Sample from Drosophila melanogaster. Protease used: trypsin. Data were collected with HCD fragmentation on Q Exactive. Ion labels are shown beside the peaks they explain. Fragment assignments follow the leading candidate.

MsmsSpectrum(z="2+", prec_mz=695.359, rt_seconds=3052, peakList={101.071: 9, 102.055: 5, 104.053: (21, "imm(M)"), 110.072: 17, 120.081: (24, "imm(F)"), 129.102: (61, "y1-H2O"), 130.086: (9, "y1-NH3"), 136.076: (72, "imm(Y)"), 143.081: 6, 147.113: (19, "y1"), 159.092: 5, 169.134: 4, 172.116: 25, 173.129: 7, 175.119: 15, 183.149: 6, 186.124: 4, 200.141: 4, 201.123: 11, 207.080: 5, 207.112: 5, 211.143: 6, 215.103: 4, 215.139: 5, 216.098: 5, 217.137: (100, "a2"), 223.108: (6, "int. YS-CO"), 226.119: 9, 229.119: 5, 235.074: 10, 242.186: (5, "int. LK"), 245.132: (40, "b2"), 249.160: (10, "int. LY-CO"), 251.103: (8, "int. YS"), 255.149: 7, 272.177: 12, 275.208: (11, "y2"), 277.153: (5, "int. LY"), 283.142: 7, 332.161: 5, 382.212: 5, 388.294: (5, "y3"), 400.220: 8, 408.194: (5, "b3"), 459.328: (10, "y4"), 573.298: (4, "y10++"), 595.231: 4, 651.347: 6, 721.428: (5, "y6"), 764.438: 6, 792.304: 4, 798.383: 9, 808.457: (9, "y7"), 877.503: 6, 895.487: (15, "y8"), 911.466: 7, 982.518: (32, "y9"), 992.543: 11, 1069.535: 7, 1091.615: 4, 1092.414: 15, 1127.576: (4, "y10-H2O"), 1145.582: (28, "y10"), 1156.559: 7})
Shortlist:
- MLYSSSFDALKK (99%)
PTMs: none | Formula: C63H100N14O19S | Calculated mass: 1388.7010 Da | Matched intensity: 63% | Bonds covered: 9 of 11 | Organism: Drosophila melanogaster | Residues the ladder does not order: M1-L2, F7-D8